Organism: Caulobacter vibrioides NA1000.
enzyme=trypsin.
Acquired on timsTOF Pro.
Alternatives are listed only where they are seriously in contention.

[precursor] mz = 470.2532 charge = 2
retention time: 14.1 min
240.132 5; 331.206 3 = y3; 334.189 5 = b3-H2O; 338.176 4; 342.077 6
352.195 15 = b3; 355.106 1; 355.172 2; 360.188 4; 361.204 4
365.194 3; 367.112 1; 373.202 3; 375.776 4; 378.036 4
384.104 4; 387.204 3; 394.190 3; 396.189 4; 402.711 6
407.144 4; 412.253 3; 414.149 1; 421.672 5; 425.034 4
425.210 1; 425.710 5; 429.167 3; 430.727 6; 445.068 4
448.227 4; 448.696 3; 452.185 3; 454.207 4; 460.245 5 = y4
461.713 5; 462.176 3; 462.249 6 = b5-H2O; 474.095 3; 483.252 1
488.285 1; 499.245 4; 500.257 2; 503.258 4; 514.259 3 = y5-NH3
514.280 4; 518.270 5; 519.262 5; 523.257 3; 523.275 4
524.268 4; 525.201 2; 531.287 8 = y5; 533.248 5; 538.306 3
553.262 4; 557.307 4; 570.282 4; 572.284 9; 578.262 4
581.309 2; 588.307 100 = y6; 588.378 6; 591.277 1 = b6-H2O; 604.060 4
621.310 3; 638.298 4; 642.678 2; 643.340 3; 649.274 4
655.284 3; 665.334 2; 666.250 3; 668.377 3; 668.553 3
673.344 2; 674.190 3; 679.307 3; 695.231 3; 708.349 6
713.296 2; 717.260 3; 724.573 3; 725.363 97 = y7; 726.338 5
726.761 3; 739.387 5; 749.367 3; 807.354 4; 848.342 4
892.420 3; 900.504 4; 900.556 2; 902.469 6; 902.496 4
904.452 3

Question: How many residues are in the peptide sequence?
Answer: 9 residues.

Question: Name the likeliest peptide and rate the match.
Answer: TLHGAEGVR (0.99)

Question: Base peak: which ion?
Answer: m/z 588.307 corresponds to y6, i.e. the last 6 residues (GAEGVR), charge 1+.